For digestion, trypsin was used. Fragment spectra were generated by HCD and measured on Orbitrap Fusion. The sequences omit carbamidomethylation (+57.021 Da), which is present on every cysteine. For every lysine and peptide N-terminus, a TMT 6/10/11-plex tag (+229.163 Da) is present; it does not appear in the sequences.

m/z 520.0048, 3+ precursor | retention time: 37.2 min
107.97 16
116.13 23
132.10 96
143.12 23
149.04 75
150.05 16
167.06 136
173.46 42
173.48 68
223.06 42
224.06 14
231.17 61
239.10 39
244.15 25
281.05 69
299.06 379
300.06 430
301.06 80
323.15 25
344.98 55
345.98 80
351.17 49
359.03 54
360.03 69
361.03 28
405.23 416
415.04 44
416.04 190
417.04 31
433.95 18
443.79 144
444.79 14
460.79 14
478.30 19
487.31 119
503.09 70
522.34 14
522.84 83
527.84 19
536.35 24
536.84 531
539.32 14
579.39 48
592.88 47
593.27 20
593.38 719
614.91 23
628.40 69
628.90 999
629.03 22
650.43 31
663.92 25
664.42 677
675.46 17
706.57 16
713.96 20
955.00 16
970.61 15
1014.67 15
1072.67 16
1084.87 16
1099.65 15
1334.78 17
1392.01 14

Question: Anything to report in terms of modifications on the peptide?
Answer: None.

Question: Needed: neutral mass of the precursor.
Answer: 1556.993 Da [(m/z − 1.00728) × 3].

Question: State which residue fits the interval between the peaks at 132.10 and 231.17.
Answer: The spacing of 99.07 matches valine (V), whose residue mass is 99.07.

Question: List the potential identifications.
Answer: AKLDSVLAAVL
Match confidence: confident, 99%

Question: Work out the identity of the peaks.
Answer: 132.10 -> y1, 231.17 -> y2, 443.79 -> b4++, 478.30 -> b5-H2O++, 487.31 -> b5++, 536.84 -> b6++, 593.38 -> b7++, 628.90 -> b8++, 664.42 -> b9++, 713.96 -> b10++, 1072.67 -> b6

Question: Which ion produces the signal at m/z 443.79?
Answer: The signal at m/z 443.79 is annotated b4++: the first 4 residues (AKLD), charge 2+.

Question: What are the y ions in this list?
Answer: y1 and y2.

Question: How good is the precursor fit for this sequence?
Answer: The theoretical value, m/z 520.0042, yields a relative error of +1.2 ppm.

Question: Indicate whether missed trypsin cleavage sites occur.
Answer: 1; cleavage was missed after K2.